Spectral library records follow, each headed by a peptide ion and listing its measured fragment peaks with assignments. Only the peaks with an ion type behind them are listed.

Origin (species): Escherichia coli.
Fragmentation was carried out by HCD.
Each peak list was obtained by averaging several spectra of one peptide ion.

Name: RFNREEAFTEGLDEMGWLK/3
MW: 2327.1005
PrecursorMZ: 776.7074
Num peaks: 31
102.055 15 immonium E
104.053 21 immonium M
120.081 37 immonium F
129.102 82 y1-H2O
130.086 33 y1-NH3
147.113 61 y1
159.091 89 immonium W
242.186 7 y2-H2O
245.077 6 int DE
260.197 47 y2
416.707 8 b6++
446.276 7 y3
503.299 10 y4
634.335 12 y5
640.803 16 b10++
725.854 11 b12++
763.383 12 y6
770.705 10 precursor-H2O+++
771.032 18 precursor-NH3+++
783.369 65 b13++
847.891 44 b14++
878.416 7 y7
886.423 10 b7-NH3
913.407 17 b15++
941.924 100 b16++
1012.969 13 y17++
1034.962 59 b17++
1048.514 14 y9
1077.509 13 y18-H2O++
1078.009 25 y18-H2O++ M+1
1091.508 34 b18++
Estimated confidence: 99%

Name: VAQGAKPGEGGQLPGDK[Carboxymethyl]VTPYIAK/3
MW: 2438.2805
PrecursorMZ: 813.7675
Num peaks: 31
171.113 37 b2
200.139 21 y2-H2O
218.150 88 y2
257.161 5 int GAK
270.107 16 int PGD
299.171 54 b3
328.161 19 int AQGA
331.232 30 y3
339.165 11 b4-NH3
356.192 25 b4
374.207 11 int PYI
385.219 5 int QGAK
410.204 9 b5-NH3
427.231 42 b5
445.245 7 int PYIA
526.226 29 int PGEGGQ
540.775 29 b12++
555.326 23 b6
591.350 93 y5
637.331 17 b14-NH3++
692.403 47 y6
791.466 34 y7
807.769 23 precursor-H2O+++
895.459 23 b10
915.976 10 b19-H2O++
924.485 22 a11
952.479 31 b11
1080.541 96 b12
1126.099 8 y22-H2O++
1165.625 23 a13
1193.628 100 b13
Estimated confidence: 99%

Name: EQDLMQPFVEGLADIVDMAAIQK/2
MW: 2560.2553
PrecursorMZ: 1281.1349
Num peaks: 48
240.098 30 b2-H2O
244.093 7 int QD
257.161 10 y2-H2O
258.109 16 b2
258.145 15 y2-NH3
260.107 17 int MQ
275.172 15 y2
318.112 5 int DMA
344.197 11 int PFV
355.125 100 b3-H2O
360.159 11 int DLM
373.136 39 b3
388.256 15 y3
389.149 14 int DMAA
458.225 14 a4
459.292 26 y4
468.210 78 b4-H2O
473.241 15 int PFVE
486.220 39 b4
530.331 18 y5
589.266 7 a5
599.246 24 b5-H2O
617.261 37 b5
643.348 10 int PFVEGL
661.372 26 y6
717.326 8 a6
727.303 9 b6-H2O
728.295 11 b6-NH3
745.318 22 b6
776.398 30 y7
875.467 22 y8
908.981 5 y17++
909.482 8 y17++ M+1
964.006 9 y18-H2O++
964.507 13 y18-H2O++ M+1
988.552 18 y9
989.568 9 y9 M+1
1103.578 19 y10
1174.616 30 y11
1344.723 39 y13
1455.757 6 y14-H2O
1473.766 32 y14
1572.835 12 y15
1719.911 5 y16
1720.905 5 y16 M+1
1816.956 71 y17
1817.959 92 y17 M+1
1928.003 9 y18-NH3
Estimated confidence: 99%

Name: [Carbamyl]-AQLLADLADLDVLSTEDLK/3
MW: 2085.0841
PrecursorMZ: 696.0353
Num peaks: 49
101.071 19 immonium Q
115.051 15 b1
129.102 14 y1-H2O
130.086 7 y1-NH3
147.113 14 y1
157.134 7 int LA-CO
185.128 9 int LA
185.165 12 int VL-CO
187.071 7 int AD
187.108 5 int DV-CO
189.087 4 int ST
199.180 7 int LL-CO
201.123 21 int LS
213.160 13 int VL
215.103 4 int DV
215.114 7 a2
227.176 6 int LL
229.118 20 int DL
242.150 4 int QL
243.109 100 b2
245.077 3 int ED
260.197 20 y2
300.155 35 int LAD
328.199 5 a3
339.166 5 b3-NH3
344.145 10 int DLD
346.124 8 int TED
356.192 79 b3
375.224 13 y3
413.239 9 int LLAD
415.182 11 int DLAD
433.156 12 int STED
443.213 4 int DLDV
452.250 5 b4-NH3
469.277 35 b4
486.255 4 y4-H2O
504.266 7 y4
540.312 12 b5
605.313 16 y5
655.338 10 b6
656.332 3 b6 M+1
674.333 4 y6-H2O
692.345 60 y6
805.428 56 y7
904.498 17 y8
1019.523 29 y9
1132.607 7 y10
1247.633 13 y11
1318.667 9 y12
Estimated confidence: 99%

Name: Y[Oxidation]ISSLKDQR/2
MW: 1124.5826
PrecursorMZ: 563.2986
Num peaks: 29
84.045 9 immonium Q-NH3
84.081 18 immonium K-NH3
86.097 60 immonium L/I
88.040 9 immonium D
101.071 20 immonium Q
112.087 5 immonium R-NH3
136.076 24 immonium Y
152.070 26 a1
158.092 4 y1-NH3
175.119 23 y1
265.154 100 a2
286.151 5 y2-NH3
293.149 17 b2
303.177 94 y2
373.711 4 y6++
417.227 23 y7++
418.204 9 y3
449.203 4 b4-H2O
473.769 11 y8++
546.302 15 y4
554.295 9 precursor-H2O++
554.786 3 precursor-NH3++
659.383 9 y5
746.415 14 y6
815.434 3 y7-H2O
816.420 4 y7-NH3
823.417 11 b7
833.447 84 y7
946.528 5 y8
Estimated confidence: 99%